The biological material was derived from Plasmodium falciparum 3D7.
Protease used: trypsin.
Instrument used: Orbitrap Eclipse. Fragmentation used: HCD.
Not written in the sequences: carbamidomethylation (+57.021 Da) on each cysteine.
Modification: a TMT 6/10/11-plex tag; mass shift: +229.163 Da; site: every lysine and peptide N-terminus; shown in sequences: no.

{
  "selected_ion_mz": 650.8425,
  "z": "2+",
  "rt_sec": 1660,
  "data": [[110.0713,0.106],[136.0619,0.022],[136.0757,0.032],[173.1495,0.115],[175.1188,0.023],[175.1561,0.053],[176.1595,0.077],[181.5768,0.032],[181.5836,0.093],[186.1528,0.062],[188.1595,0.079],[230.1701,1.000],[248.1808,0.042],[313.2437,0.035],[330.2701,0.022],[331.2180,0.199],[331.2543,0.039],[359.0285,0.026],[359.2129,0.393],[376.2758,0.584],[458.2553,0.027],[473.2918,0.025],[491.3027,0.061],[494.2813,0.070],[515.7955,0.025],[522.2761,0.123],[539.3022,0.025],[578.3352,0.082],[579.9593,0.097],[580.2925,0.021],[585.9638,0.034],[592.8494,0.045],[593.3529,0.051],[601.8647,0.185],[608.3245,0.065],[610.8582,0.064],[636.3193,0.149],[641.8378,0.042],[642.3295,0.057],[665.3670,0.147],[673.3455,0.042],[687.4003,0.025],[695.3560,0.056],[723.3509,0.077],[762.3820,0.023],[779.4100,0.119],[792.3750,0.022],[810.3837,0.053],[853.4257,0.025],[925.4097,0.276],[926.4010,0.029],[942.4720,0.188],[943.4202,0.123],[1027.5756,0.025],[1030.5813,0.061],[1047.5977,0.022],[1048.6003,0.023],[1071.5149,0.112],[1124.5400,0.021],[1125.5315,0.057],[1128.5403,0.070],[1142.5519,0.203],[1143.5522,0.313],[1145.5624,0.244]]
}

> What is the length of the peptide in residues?
7 residues in total.

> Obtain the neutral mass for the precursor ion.
1299.670 Da, which is the difference m/z − 1.00728 multiplied by 2.

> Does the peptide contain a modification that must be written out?
Modifications to report: none.

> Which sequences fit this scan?
EYNSSDK - confident

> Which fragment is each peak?
136.0757 is immonium Y, 230.1701 is tag ion, 331.2180 is a1, 359.2129 is b1, 376.2758 is y1, 473.2918 is y2-H2O, 491.3027 is y2, 494.2813 is a2, 522.2761 is b2, 578.3352 is y3, 608.3245 is a3, 636.3193 is b3, 641.8378 is prec-H2O++, 642.3295 is prec-NH3++, 665.3670 is y4, 695.3560 is a4, 723.3509 is b4, 762.3820 is y5-NH3, 779.4100 is y5, 792.3750 is b5-H2O, 810.3837 is b5, 925.4097 is b6, 942.4720 is y6

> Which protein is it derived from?
Rh5-interacting protein (RIPR, O97302), residues 101 to 107.

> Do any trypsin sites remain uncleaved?
No site was missed.

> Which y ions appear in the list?
y1, y2, y3, y4, y5 and y6.